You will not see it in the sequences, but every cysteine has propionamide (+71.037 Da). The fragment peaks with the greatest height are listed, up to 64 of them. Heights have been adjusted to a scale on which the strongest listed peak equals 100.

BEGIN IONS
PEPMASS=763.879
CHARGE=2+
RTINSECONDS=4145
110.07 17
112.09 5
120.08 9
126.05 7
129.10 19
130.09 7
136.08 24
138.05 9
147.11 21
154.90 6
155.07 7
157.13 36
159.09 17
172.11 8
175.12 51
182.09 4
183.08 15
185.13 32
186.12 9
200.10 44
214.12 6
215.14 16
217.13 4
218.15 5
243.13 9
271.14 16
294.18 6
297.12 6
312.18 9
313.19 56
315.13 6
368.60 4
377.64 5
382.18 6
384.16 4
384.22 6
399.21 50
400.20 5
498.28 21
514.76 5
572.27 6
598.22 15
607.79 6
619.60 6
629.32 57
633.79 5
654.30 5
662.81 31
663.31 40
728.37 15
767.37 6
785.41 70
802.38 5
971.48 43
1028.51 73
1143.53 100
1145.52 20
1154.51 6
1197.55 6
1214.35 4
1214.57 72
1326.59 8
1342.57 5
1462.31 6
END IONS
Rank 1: LAQAN[Deamidated]GWGVMVSHR
Confidence: 35%
Peak assignments: 175.12 is y1, 312.18 is y2, 399.21 is y3, 498.28 is y4, 629.32 is y5, 785.41 is y7, 971.48 is y8, 1028.51 is y9, 514.76 is y9++, 1143.53 is y10, 572.27 is y10++, 1214.57 is y11, 607.79 is y11++, 185.13 is b2, 313.19 is b3, 384.22 is b4, 382.18 is y3-NH3, 1197.55 is y11-NH3, 662.81 is y12-H2O++, 663.31 is y12-NH3++, 157.13 is a2, 172.11 is internal-AQ-CO, 200.10 is internal-AQ, 271.14 is internal-AQA, 315.13 is internal-QAN[Deamidated], 110.07 is immonium H, 112.09 is immonium R-NH3, 159.09 is immonium W

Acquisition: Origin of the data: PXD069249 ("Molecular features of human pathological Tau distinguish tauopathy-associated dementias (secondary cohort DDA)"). The sample originates from Homo sapiens. Sample details: material: brain tissue, Brodmann area 39; extract: sarkosyl-insoluble fraction; clinical group: corticobasal degeneration. Digestion was done with trypsin. Fragmentation was carried out by HCD, with Q Exactive HF as the instrument.